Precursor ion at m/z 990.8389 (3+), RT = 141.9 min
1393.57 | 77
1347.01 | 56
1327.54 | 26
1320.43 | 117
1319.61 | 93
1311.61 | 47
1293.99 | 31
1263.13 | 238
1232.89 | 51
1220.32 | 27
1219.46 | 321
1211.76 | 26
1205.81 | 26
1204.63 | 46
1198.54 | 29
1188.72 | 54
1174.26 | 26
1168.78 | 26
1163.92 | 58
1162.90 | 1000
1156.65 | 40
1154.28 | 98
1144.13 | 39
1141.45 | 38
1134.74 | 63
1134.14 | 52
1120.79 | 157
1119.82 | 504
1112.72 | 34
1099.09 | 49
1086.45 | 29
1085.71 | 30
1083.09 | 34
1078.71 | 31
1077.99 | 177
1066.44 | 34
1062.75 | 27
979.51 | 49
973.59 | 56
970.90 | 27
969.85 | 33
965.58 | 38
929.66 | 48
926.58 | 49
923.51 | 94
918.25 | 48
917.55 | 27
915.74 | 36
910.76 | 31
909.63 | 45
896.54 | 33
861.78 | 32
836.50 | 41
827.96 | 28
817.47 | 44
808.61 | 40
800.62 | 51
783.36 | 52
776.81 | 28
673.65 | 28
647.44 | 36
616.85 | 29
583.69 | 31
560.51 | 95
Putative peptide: ANFNSLGLDDTYEALNIPIEDFHLIK(+8.01)
Estimated confidence: strong
Lower-ranked matches: nothing close
Modified residues: a heavy SILAC label on K26
Elemental formula: C129[13C]6H204N30[15N]2O43
Monoisotopic mass: 2969.4902 Da
Explained intensity: 59%
Backbone bonds with an ion: 9 of 25
Protein: Shikimate dehydrogenase (NADP(+)) (aroE, A6QHD8)
Location: 21-46
Species: Staphylococcus aureus
Precursor neutral mass: 2969.495 Da
Explained peaks:
1393.57 | 77 (unassigned)
1347.01 | 56 (y11)
1327.54 | 26 (unassigned)
1320.43 | 117 (unassigned)
1319.61 | 93 (y23++)
1311.61 | 47 (unassigned)
1293.99 | 31 (unassigned)
1263.13 | 238 (y22++)
1232.89 | 51 (y10)
1220.32 | 27 (unassigned)
1219.46 | 321 (y21++)
1211.76 | 26 (unassigned)
1205.81 | 26 (unassigned)
1204.63 | 46 (unassigned)
1198.54 | 29 (unassigned)
1188.72 | 54 (unassigned)
1174.26 | 26 (unassigned)
1168.78 | 26 (unassigned)
1163.92 | 58 (unassigned)
1162.90 | 1000 (y20++)
1156.65 | 40 (unassigned)
1154.28 | 98 (unassigned)
1144.13 | 39 (unassigned)
1141.45 | 38 (unassigned)
1134.74 | 63 (unassigned)
1134.14 | 52 (unassigned)
1120.79 | 157 (y9 isotope)
1119.82 | 504 (y9)
1112.72 | 34 (unassigned)
1099.09 | 49 (unassigned)
1086.45 | 29 (unassigned)
1085.71 | 30 (unassigned)
1083.09 | 34 (unassigned)
1078.71 | 31 (unassigned)
1077.99 | 177 (y18++)
1066.44 | 34 (unassigned)
1062.75 | 27 (unassigned)
979.51 | 49 (unassigned)
973.59 | 56 (unassigned)
970.90 | 27 (unassigned)
969.85 | 33 (unassigned)
965.58 | 38 (unassigned)
929.66 | 48 (unassigned)
926.58 | 49 (unassigned)
923.51 | 94 (y24-H2O+++)
918.25 | 48 (unassigned)
917.55 | 27 (unassigned)
915.74 | 36 (unassigned)
910.76 | 31 (y7 isotope)
909.63 | 45 (y7)
896.54 | 33 (unassigned)
861.78 | 32 (unassigned)
836.50 | 41 (unassigned)
827.96 | 28 (unassigned)
817.47 | 44 (b8)
808.61 | 40 (unassigned)
800.62 | 51 (unassigned)
783.36 | 52 (unassigned)
776.81 | 28 (unassigned)
673.65 | 28 (unassigned)
647.44 | 36 (b6)
616.85 | 29 (unassigned)
583.69 | 31 (unassigned)
560.51 | 95 (y9++)

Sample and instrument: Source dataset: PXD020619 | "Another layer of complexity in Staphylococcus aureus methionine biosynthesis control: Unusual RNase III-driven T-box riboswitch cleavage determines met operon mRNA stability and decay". The material is from Staphylococcus aureus subsp. aureus str. Newman. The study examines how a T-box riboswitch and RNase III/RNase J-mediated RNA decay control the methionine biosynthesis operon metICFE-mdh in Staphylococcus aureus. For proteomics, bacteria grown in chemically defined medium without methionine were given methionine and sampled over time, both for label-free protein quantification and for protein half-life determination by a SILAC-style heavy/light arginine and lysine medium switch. Cleaved with trypsin. Fragmentation type: CID. MS2 resolution: low (0.5 m/z tolerance).